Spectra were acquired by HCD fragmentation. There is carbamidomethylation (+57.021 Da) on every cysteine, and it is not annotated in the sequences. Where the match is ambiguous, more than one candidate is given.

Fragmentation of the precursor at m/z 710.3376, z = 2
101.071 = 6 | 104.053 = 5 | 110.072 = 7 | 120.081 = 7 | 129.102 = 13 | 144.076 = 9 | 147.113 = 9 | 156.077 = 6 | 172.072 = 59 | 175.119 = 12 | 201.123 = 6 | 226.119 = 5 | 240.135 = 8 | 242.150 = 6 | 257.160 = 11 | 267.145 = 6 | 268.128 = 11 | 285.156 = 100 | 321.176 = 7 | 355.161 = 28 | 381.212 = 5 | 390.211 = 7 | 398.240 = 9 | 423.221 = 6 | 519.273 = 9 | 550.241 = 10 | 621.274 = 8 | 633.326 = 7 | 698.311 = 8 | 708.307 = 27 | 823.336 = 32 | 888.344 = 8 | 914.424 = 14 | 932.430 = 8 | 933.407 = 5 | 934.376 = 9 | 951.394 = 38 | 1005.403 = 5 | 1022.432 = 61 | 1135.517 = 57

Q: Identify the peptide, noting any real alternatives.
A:
1. NGILAQDSACSQR 99%

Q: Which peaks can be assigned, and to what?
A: 101.07 [immonium Q] | 144.08 [a2] | 172.07 [b2] | 175.12 [y1] | 257.16 [a3] | 267.15 [b3-H2O] | 268.13 [b3-NH3] | 285.16 [b3] | 381.21 [b4-NH3] | 390.21 [y3] | 398.24 [b4] | 550.24 [y4] | 621.27 [y5] | 708.31 [y6] | 823.34 [y7] | 934.38 [y8-NH3] | 951.39 [y8] | 1005.40 [y9-NH3] | 1022.43 [y9] | 1135.52 [y10]

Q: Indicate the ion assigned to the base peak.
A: m/z 285.156 is assigned as b3, that is, the first 3 residues (NGI), charge 1+.